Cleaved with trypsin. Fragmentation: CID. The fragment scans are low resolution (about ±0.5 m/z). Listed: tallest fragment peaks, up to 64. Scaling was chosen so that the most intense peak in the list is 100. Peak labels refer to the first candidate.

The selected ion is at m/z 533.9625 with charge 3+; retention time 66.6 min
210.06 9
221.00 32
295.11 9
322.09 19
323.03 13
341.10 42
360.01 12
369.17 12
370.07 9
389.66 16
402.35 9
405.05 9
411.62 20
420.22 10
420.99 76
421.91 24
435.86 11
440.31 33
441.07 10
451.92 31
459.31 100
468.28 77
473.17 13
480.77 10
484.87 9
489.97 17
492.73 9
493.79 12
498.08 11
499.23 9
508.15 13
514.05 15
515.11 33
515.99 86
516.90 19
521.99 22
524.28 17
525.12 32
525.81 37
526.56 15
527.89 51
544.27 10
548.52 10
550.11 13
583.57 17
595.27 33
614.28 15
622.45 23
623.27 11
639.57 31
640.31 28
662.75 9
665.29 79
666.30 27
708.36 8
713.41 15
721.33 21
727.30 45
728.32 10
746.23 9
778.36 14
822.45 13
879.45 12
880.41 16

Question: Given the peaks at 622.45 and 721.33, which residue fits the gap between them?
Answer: With a residue mass of 99.07, valine (V) matches the gap of 98.88.

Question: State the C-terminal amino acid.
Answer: Arginine (R).

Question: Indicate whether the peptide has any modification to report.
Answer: The answer is no.

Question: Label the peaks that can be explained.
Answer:
- y2 +FR, 322.09
- y4 +DL, 550.11
- y5 +D, 665.29
- y6 +L, 778.36
- y7 +T, 879.45
- y7²⁺, 440.31
- y8²⁺ +V, 489.97
- b6, 622.45
- b7 +V, 721.33
- b8 +T, 822.45
- b8²⁺, 411.62
- b9²⁺ +L, 468.28
- b10²⁺ +D, 525.81
- b11²⁺ +D, 583.57
- b12²⁺ +L, 639.57
- b13²⁺ +F, 713.41
- precursor-H2O³⁺, 527.89
- b6 iso1, 623.27
- y5 iso1, 666.30

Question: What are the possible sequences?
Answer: KAEPPVVTLDDLFR
Posterior probability: 0.99

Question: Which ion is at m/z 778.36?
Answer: m/z 778.36 is y6: the last 6 residues (LDDLFR), charge 1+.